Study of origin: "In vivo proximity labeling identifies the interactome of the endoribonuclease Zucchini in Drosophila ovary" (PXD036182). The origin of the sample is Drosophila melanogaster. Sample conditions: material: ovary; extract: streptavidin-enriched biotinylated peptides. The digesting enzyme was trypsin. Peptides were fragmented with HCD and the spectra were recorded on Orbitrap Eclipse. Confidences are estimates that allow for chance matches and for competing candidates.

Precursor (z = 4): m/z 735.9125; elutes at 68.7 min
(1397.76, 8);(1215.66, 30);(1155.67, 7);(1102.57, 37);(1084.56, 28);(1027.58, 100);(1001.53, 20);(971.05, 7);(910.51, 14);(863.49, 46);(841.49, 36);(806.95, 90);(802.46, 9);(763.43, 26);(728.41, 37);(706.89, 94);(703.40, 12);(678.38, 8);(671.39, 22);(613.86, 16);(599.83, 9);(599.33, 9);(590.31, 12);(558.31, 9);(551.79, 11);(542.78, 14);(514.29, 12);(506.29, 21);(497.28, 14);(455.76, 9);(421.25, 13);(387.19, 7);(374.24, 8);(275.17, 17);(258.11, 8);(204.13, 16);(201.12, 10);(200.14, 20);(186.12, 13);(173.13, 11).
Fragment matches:
  204.13 y2
  275.17 y3
  374.24 y4
  590.31 y6
  703.40 y7
  802.46 y8
  1027.58 y10
  514.29 y10^2
  1155.67 y11
  613.86 y12^2
  678.38 y13^2
  706.89 y14^2
  763.43 y15^2
  806.95 y16^2
  863.49 y17^2
  186.12 b1
  558.31 b4
  671.39 b5
  728.41 b6
  841.49 b7
  421.25 b7^2
  1001.53 b8
  1102.57 b9
  551.79 b9^2
  1215.66 b10
  1397.76 b26^2
  1084.56 b9-18
  542.78 b9-18^2
  599.33 b10-18^2
  173.13 internal IS-28
  200.14 internal AK
  201.12 internal IS
  258.11 internal GEA
  387.19 internal SLGE
  599.83 b10-18^2+i
First choice: [Carbamidomethyl]-KLC[Carbamidomethyl]VLGLC[Carbamidomethyl]TLISLGEAKPQVLSEVAGK
Confidence: favoured, 70%
Alternative assignments: K[Carbamidomethyl]LC[Carbamidomethyl]VLGLC[Carbamidomethyl]TLISLGEAKPQVLSEVAGK [outside chance, 15%]
Protein: GH01576p (msk, Q86NK4)
Location: 832-858
Organism: Drosophila melanogaster